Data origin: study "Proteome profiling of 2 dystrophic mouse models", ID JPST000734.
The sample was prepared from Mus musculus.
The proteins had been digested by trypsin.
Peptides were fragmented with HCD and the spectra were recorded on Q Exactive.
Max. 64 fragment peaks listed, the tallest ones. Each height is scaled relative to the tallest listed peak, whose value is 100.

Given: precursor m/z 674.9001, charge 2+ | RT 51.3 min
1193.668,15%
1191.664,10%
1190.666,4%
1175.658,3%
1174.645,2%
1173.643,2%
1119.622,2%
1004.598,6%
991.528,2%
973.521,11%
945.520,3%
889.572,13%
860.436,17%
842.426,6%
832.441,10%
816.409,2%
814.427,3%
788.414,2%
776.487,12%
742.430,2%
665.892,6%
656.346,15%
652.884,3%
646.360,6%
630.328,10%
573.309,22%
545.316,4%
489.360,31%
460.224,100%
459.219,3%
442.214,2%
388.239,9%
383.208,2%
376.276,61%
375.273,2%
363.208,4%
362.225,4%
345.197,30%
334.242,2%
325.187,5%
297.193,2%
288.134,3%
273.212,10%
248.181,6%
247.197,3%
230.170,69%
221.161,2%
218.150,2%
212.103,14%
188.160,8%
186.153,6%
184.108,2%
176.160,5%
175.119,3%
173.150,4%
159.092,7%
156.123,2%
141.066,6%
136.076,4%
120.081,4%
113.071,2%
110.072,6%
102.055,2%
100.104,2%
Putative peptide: [TMT6plex]-DDLTWLK[TMT6plex] - 98%
PTMs: a TMT 6/10/11-plex tag on the N-terminus and a TMT 6/10/11-plex tag on K7; Formula: C57[13C]8H103N11[15N]2O17; Precursor mass error: +3.9 ppm; Cleavages seen: 5 of 6; Source protein: Nebulin (Neb, A0A571BF58); Species: Mus musculus; Order taken from the database: T4-W5
What each peak is: 376.28 is y1 | 489.36 is y2 | 776.49 is y4 | 889.57 is y5 | 1004.60 is y6 | 345.20 is b1 | 460.22 is b2 | 573.31 is b3 | 860.44 is b5 | 973.52 is b6 | 442.21 is b2-H2O | 656.35 is b4-H2O | 842.43 is b5-H2O | 545.32 is a3 | 832.44 is a5 | 945.52 is a6 | 665.89 is parent-H2O++ | 288.13 is internal TW | 159.09 is Imm-W | 230.17 is tag ion